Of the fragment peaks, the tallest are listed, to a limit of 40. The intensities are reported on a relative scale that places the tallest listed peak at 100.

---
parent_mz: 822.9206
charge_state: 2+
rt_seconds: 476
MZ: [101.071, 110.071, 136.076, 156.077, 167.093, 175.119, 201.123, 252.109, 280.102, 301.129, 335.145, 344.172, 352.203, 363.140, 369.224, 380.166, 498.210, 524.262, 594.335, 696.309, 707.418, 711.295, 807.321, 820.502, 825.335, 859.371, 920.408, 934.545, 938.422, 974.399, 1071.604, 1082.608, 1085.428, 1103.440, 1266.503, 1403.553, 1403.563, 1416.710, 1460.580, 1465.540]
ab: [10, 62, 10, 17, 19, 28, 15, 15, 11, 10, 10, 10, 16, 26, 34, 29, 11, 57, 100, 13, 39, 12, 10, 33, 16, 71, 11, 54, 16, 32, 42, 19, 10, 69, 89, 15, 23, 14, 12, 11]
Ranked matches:
- EVSEEHNLLPQPPR [0.99]
Formula: C71H113N21O24; Monoisotopic mass: 1643.8267 Da; Intensity explained: 46%; Bonds covered: 8 of 13; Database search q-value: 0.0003; Observed mass: 1643.827 Da; Residues whose order the peaks leave open: E1-V2, S3-E5, P10-Q11
Peaks accounted for: 101.071 is imm Q | 110.071 is imm H | 175.119 is y1 | 201.123 is a2 | 252.109 is int(HN) | 369.224 is y3 | 594.335 is y5 | 707.418 is y6 | 711.295 is b6 | 807.321 is b7-H2O | 820.502 is y7 | 825.335 is b7 | 920.408 is b8-H2O | 934.545 is y8 | 938.422 is b8 | 1071.604 is y9 | 1416.710 is y12

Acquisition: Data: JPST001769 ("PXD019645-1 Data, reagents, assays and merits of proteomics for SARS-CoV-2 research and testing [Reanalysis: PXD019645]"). The peptides result from digestion with trypsin. Measured on Orbitrap Fusion Lumos.